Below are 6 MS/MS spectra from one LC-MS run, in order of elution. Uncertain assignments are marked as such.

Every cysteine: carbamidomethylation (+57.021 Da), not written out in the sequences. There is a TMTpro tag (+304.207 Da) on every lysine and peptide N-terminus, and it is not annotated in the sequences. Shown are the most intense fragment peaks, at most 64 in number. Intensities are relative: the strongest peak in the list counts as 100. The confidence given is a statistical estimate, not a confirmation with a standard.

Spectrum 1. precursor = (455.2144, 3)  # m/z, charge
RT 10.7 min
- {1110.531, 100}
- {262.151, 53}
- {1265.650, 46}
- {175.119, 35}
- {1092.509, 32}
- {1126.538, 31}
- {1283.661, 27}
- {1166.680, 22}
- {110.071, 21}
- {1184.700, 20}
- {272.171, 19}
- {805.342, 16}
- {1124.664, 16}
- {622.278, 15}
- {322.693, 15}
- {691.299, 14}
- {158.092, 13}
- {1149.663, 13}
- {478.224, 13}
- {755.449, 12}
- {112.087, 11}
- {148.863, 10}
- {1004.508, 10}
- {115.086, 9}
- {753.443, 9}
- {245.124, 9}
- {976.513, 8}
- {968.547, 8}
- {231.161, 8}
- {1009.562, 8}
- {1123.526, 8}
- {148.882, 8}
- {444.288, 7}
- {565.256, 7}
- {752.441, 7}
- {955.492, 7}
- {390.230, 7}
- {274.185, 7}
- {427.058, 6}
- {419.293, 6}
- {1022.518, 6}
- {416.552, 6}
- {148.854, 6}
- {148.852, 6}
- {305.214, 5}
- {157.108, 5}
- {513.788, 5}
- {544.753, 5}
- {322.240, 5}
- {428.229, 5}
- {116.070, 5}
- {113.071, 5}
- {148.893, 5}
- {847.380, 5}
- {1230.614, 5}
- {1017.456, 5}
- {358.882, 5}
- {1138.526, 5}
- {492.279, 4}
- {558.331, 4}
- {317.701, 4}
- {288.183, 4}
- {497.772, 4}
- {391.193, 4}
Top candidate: RNS(ph)GSSESR (99%)
Ion assignments:
- {1110.531, 100} n/a
- {262.151, 53} y2
- {1265.650, 46} n/a
- {175.119, 35} y1
- {1092.509, 32} n/a
- {1126.538, 31} n/a
- {1283.661, 27} n/a
- {1166.680, 22} n/a
- {110.071, 21} n/a
- {1184.700, 20} n/a
- {272.171, 19} n/a
- {805.342, 16} y8-H3PO4
- {1124.664, 16} n/a
- {622.278, 15} y6
- {322.693, 15} b3-H3PO4++
- {691.299, 14} y7-H3PO4
- {158.092, 13} y1-NH3
- {1149.663, 13} n/a
- {478.224, 13} y4
- {755.449, 12} n/a
- {112.087, 11} imm R-NH3
- {148.863, 10} n/a
- {1004.508, 10} b7-H3PO4
- {115.086, 9} n/a
- {753.443, 9} n/a
- {245.124, 9} y2-NH3
- {976.513, 8} n/a
- {968.547, 8} n/a
- {231.161, 8} b1++
- {1009.562, 8} n/a
- {1123.526, 8} n/a
- {148.882, 8} n/a
- {444.288, 7} n/a
- {565.256, 7} y5
- {752.441, 7} n/a
- {955.492, 7} n/a
- {390.230, 7} n/a
- {274.185, 7} n/a
- {427.058, 6} n/a
- {419.293, 6} n/a
- {1022.518, 6} n/a
- {416.552, 6} n/a
- {148.854, 6} n/a
- {148.852, 6} n/a
- {305.214, 5} tag ion
- {157.108, 5} y1-H2O
- {513.788, 5} n/a
- {544.753, 5} n/a
- {322.240, 5} n/a
- {428.229, 5} n/a
- {116.070, 5} n/a
- {113.071, 5} n/a
- {148.893, 5} n/a
- {847.380, 5} n/a
- {1230.614, 5} n/a
- {1017.456, 5} n/a
- {358.882, 5} n/a
- {1138.526, 5} n/a
- {492.279, 4} n/a
- {558.331, 4} b2-NH3
- {317.701, 4} n/a
- {288.183, 4} b2++
- {497.772, 4} n/a
- {391.193, 4} y3

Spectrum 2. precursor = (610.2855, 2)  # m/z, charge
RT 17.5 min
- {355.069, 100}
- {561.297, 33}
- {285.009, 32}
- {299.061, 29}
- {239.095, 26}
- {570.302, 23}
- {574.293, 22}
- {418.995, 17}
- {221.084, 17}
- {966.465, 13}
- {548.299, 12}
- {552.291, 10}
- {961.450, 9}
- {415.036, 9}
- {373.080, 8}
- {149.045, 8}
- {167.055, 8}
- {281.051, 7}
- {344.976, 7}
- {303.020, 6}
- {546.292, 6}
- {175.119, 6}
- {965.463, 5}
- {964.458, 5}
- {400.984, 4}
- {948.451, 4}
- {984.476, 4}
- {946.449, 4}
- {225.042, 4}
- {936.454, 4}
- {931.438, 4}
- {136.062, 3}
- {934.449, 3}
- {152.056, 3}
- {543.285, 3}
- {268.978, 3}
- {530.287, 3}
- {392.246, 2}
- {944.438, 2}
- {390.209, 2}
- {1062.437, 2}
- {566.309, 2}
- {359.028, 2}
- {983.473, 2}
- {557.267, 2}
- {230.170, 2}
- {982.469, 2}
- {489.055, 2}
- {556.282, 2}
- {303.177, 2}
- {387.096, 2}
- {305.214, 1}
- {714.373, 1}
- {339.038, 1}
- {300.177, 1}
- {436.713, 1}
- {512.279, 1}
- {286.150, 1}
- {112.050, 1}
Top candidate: SSS(ph)PSSQR (85%); else SS(ph)SPSSQR (10%)
The site of the modification is ambiguous.
Ion assignments under the best match:
- {355.069, 100} n/a
- {561.297, 33} p-H3PO4++
- {285.009, 32} n/a
- {299.061, 29} n/a
- {239.095, 26} n/a
- {570.302, 23} n/a
- {574.293, 22} y5
- {418.995, 17} n/a
- {221.084, 17} n/a
- {966.465, 13} n/a
- {548.299, 12} b3-H3PO4
- {552.291, 10} n/a
- {961.450, 9} n/a
- {415.036, 9} n/a
- {373.080, 8} n/a
- {149.045, 8} n/a
- {167.055, 8} n/a
- {281.051, 7} n/a
- {344.976, 7} n/a
- {303.020, 6} n/a
- {546.292, 6} n/a
- {175.119, 6} y1
- {965.463, 5} n/a
- {964.458, 5} n/a
- {400.984, 4} n/a
- {948.451, 4} n/a
- {984.476, 4} n/a
- {946.449, 4} n/a
- {225.042, 4} n/a
- {936.454, 4} n/a
- {931.438, 4} n/a
- {136.062, 3} n/a
- {934.449, 3} n/a
- {152.056, 3} n/a
- {543.285, 3} n/a
- {268.978, 3} n/a
- {530.287, 3} n/a
- {392.246, 2} b1
- {944.438, 2} n/a
- {390.209, 2} y3
- {1062.437, 2} n/a
- {566.309, 2} n/a
- {359.028, 2} n/a
- {983.473, 2} n/a
- {557.267, 2} y5-NH3
- {230.170, 2} n/a
- {982.469, 2} n/a
- {489.055, 2} n/a
- {556.282, 2} y5-H2O
- {303.177, 2} y2
- {387.096, 2} n/a
- {305.214, 1} tag ion
- {714.373, 1} n/a
- {339.038, 1} n/a
- {300.177, 1} n/a
- {436.713, 1} n/a
- {512.279, 1} n/a
- {286.150, 1} y2-NH3
- {112.050, 1} n/a

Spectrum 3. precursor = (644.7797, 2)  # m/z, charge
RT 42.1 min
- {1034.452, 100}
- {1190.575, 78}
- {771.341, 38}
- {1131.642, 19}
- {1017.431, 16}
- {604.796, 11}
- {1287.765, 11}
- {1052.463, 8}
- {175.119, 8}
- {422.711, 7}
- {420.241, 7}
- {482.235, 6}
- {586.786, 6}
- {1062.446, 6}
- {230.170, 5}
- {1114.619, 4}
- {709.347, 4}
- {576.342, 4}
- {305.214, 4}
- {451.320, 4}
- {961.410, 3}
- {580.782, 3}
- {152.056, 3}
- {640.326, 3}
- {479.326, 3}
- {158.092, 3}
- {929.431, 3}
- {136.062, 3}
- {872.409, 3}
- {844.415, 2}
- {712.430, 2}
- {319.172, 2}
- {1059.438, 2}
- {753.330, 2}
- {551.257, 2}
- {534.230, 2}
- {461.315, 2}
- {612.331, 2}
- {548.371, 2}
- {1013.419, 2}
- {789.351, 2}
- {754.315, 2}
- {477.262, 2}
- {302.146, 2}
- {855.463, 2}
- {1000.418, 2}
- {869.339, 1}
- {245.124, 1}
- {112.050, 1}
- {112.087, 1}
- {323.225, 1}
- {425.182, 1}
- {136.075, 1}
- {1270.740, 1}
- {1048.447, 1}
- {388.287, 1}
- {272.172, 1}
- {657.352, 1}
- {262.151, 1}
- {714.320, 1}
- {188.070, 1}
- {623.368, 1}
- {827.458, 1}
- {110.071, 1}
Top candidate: DGYS(ph)YGSR (98%)
Ion assignments:
- {1034.452, 100} n/a
- {1190.575, 78} n/a
- {771.341, 38} y7-H3PO4
- {1131.642, 19} n/a
- {1017.431, 16} n/a
- {604.796, 11} n/a
- {1287.765, 11} n/a
- {1052.463, 8} n/a
- {175.119, 8} y1
- {422.711, 7} n/a
- {420.241, 7} b1
- {482.235, 6} y4
- {586.786, 6} n/a
- {1062.446, 6} n/a
- {230.170, 5} n/a
- {1114.619, 4} n/a
- {709.347, 4} b4-H3PO4
- {576.342, 4} n/a
- {305.214, 4} tag ion
- {451.320, 4} n/a
- {961.410, 3} n/a
- {580.782, 3} n/a
- {152.056, 3} n/a
- {640.326, 3} b3
- {479.326, 3} n/a
- {158.092, 3} y1-NH3
- {929.431, 3} b6-H3PO4
- {136.062, 3} n/a
- {872.409, 3} b5-H3PO4
- {844.415, 2} n/a
- {712.430, 2} n/a
- {319.172, 2} y3
- {1059.438, 2} n/a
- {753.330, 2} n/a
- {551.257, 2} y5-H3PO4
- {534.230, 2} n/a
- {461.315, 2} n/a
- {612.331, 2} a3
- {548.371, 2} n/a
- {1013.419, 2} n/a
- {789.351, 2} n/a
- {754.315, 2} n/a
- {477.262, 2} b2
- {302.146, 2} y3-NH3
- {855.463, 2} n/a
- {1000.418, 2} n/a
- {869.339, 1} n/a
- {245.124, 1} y2-NH3
- {112.050, 1} n/a
- {112.087, 1} imm R-NH3
- {323.225, 1} n/a
- {425.182, 1} n/a
- {136.075, 1} imm Y
- {1270.740, 1} n/a
- {1048.447, 1} n/a
- {388.287, 1} n/a
- {272.172, 1} n/a
- {657.352, 1} n/a
- {262.151, 1} y2
- {714.320, 1} y6-H3PO4
- {188.070, 1} n/a
- {623.368, 1} n/a
- {827.458, 1} n/a
- {110.071, 1} n/a

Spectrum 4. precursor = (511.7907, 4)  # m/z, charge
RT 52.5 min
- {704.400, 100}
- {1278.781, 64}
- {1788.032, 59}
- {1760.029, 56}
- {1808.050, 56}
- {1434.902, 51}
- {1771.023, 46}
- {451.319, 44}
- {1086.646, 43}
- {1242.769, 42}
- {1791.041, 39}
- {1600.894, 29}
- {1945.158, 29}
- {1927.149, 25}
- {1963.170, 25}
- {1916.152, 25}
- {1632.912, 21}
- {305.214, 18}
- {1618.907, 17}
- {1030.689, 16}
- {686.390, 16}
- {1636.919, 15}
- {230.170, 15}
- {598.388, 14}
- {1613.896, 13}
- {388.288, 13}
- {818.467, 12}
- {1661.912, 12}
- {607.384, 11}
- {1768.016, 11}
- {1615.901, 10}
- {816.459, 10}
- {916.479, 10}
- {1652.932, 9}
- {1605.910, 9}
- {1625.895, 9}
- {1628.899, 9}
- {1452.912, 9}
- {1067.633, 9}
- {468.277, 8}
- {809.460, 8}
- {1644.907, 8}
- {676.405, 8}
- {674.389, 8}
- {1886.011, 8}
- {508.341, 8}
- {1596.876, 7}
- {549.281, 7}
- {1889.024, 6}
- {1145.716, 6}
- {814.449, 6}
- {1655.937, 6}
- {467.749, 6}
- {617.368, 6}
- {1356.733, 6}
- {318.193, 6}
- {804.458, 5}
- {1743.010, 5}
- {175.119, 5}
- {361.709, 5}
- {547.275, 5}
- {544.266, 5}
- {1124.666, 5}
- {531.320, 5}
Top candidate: RSSS(ph)PDKFK (98%)
Ion assignments:
- {704.400, 100} b4-H3PO4
- {1278.781, 64} n/a
- {1788.032, 59} n/a
- {1760.029, 56} n/a
- {1808.050, 56} n/a
- {1434.902, 51} n/a
- {1771.023, 46} n/a
- {451.319, 44} y1
- {1086.646, 43} n/a
- {1242.769, 42} y5
- {1791.041, 39} n/a
- {1600.894, 29} n/a
- {1945.158, 29} n/a
- {1927.149, 25} n/a
- {1963.170, 25} n/a
- {1916.152, 25} n/a
- {1632.912, 21} n/a
- {305.214, 18} tag ion
- {1618.907, 17} n/a
- {1030.689, 16} y3
- {686.390, 16} n/a
- {1636.919, 15} n/a
- {230.170, 15} n/a
- {598.388, 14} y2
- {1613.896, 13} n/a
- {388.288, 13} n/a
- {818.467, 12} n/a
- {1661.912, 12} n/a
- {607.384, 11} a3
- {1768.016, 11} n/a
- {1615.901, 10} n/a
- {816.459, 10} n/a
- {916.479, 10} b6-H3PO4
- {1652.932, 9} n/a
- {1605.910, 9} n/a
- {1625.895, 9} n/a
- {1628.899, 9} n/a
- {1452.912, 9} n/a
- {1067.633, 9} n/a
- {468.277, 8} n/a
- {809.460, 8} n/a
- {1644.907, 8} n/a
- {676.405, 8} n/a
- {674.389, 8} n/a
- {1886.011, 8} n/a
- {508.341, 8} n/a
- {1596.876, 7} n/a
- {549.281, 7} n/a
- {1889.024, 6} n/a
- {1145.716, 6} y4
- {814.449, 6} n/a
- {1655.937, 6} n/a
- {467.749, 6} n/a
- {617.368, 6} b3-H2O
- {1356.733, 6} n/a
- {318.193, 6} b3++
- {804.458, 5} n/a
- {1743.010, 5} n/a
- {175.119, 5} n/a
- {361.709, 5} n/a
- {547.275, 5} n/a
- {544.266, 5} n/a
- {1124.666, 5} n/a
- {531.320, 5} b2-NH3

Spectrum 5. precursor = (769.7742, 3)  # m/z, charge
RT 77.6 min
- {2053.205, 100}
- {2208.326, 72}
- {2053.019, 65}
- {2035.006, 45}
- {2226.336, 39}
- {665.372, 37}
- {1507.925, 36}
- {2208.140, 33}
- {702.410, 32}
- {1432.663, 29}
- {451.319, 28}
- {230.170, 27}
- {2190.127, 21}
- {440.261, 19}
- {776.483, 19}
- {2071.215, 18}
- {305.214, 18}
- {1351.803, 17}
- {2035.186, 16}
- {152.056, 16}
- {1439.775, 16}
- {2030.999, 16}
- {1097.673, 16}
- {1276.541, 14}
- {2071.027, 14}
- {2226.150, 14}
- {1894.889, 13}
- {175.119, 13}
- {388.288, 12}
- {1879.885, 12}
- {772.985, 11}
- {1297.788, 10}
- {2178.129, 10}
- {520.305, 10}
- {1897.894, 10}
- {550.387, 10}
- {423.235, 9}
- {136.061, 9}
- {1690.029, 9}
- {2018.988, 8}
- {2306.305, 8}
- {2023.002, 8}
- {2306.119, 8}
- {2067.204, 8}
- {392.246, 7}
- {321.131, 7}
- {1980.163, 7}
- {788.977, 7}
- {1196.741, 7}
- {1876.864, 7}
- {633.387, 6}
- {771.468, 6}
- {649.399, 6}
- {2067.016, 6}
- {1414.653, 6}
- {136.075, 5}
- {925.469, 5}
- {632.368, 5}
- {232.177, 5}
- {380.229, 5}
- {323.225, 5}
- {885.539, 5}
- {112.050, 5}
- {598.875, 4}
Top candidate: SQLS(ph)PLTVKPQPPAR (99%)
Ion assignments:
- {2053.205, 100} n/a
- {2208.326, 72} n/a
- {2053.019, 65} n/a
- {2035.006, 45} n/a
- {2226.336, 39} n/a
- {665.372, 37} y6
- {1507.925, 36} y11
- {2208.140, 33} n/a
- {702.410, 32} b4-H3PO4
- {1432.663, 29} n/a
- {451.319, 28} n/a
- {230.170, 27} n/a
- {2190.127, 21} n/a
- {440.261, 19} y4
- {776.483, 19} n/a
- {2071.215, 18} n/a
- {305.214, 18} tag ion
- {1351.803, 17} n/a
- {2035.186, 16} n/a
- {152.056, 16} n/a
- {1439.775, 16} n/a
- {2030.999, 16} n/a
- {1097.673, 16} y7
- {1276.541, 14} n/a
- {2071.027, 14} n/a
- {2226.150, 14} n/a
- {1894.889, 13} n/a
- {175.119, 13} y1
- {388.288, 12} n/a
- {1879.885, 12} n/a
- {772.985, 11} b9-H3PO4++
- {1297.788, 10} y9
- {2178.129, 10} n/a
- {520.305, 10} b2
- {1897.894, 10} n/a
- {550.387, 10} n/a
- {423.235, 9} y4-NH3
- {136.061, 9} n/a
- {1690.029, 9} y13-H3PO4
- {2018.988, 8} n/a
- {2306.305, 8} n/a
- {2023.002, 8} n/a
- {2306.119, 8} n/a
- {2067.204, 8} n/a
- {392.246, 7} b1
- {321.131, 7} n/a
- {1980.163, 7} n/a
- {788.977, 7} y12-H3PO4++
- {1196.741, 7} y8
- {1876.864, 7} n/a
- {633.387, 6} b3
- {771.468, 6} n/a
- {649.399, 6} y9++
- {2067.016, 6} n/a
- {1414.653, 6} n/a
- {136.075, 5} n/a
- {925.469, 5} n/a
- {632.368, 5} n/a
- {232.177, 5} n/a
- {380.229, 5} n/a
- {323.225, 5} n/a
- {885.539, 5} b11-H3PO4++
- {112.050, 5} n/a
- {598.875, 4} y8++

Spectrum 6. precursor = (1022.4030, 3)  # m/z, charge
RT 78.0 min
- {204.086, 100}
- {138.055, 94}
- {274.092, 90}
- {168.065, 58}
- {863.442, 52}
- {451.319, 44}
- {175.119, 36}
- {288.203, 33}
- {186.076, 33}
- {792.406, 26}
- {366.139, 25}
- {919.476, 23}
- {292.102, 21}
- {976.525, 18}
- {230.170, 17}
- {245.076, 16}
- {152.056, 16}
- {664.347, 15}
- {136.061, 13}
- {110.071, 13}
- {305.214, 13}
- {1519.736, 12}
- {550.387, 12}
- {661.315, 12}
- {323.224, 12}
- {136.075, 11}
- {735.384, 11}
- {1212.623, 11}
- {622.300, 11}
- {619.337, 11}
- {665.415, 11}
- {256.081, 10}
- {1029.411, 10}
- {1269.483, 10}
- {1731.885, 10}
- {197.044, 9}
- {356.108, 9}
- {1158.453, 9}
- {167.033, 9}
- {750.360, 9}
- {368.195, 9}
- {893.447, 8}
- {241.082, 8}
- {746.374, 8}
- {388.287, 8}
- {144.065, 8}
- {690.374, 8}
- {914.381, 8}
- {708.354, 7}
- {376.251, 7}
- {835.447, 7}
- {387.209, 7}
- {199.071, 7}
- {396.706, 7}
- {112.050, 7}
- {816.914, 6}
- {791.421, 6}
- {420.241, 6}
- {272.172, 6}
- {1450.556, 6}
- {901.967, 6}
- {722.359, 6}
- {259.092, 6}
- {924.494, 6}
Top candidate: TEEAGALAQDEYEEDS(ph)S(ph)DEEDIR (60%); else TEEAGALAQDEY(ph)EEDS(ph)SDEEDIR (20%); else TEEAGALAQDEY(ph)EEDSS(ph)DEEDIR (10%)
The site of the modification is ambiguous.
Ion assignments under the best match:
- {204.086, 100} n/a
- {138.055, 94} n/a
- {274.092, 90} n/a
- {168.065, 58} n/a
- {863.442, 52} b6
- {451.319, 44} n/a
- {175.119, 36} y1
- {288.203, 33} y2
- {186.076, 33} n/a
- {792.406, 26} b5
- {366.139, 25} n/a
- {919.476, 23} n/a
- {292.102, 21} n/a
- {976.525, 18} b7
- {230.170, 17} n/a
- {245.076, 16} n/a
- {152.056, 16} n/a
- {664.347, 15} b3
- {136.061, 13} n/a
- {110.071, 13} n/a
- {305.214, 13} tag ion
- {1519.736, 12} n/a
- {550.387, 12} n/a
- {661.315, 12} y5
- {323.224, 12} n/a
- {136.075, 11} imm Y
- {735.384, 11} b4
- {1212.623, 11} n/a
- {622.300, 11} n/a
- {619.337, 11} n/a
- {665.415, 11} n/a
- {256.081, 10} n/a
- {1029.411, 10} n/a
- {1269.483, 10} n/a
- {1731.885, 10} n/a
- {197.044, 9} n/a
- {356.108, 9} n/a
- {1158.453, 9} n/a
- {167.033, 9} n/a
- {750.360, 9} n/a
- {368.195, 9} n/a
- {893.447, 8} n/a
- {241.082, 8} n/a
- {746.374, 8} n/a
- {388.287, 8} n/a
- {144.065, 8} n/a
- {690.374, 8} n/a
- {914.381, 8} n/a
- {708.354, 7} n/a
- {376.251, 7} n/a
- {835.447, 7} a6
- {387.209, 7} n/a
- {199.071, 7} n/a
- {396.706, 7} n/a
- {112.050, 7} n/a
- {816.914, 6} n/a
- {791.421, 6} n/a
- {420.241, 6} n/a
- {272.172, 6} n/a
- {1450.556, 6} n/a
- {901.967, 6} n/a
- {722.359, 6} n/a
- {259.092, 6} n/a
- {924.494, 6} n/a

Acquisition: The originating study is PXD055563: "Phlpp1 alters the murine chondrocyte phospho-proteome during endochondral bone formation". Sample origin: Mus musculus. Sample conditions: material: chondrocytes; extract: phosphopeptide enriched (Fe-NTA); fraction: 07. The protein sample was treated with trypsin for digestion. Data acquired on Orbitrap Fusion Lumos.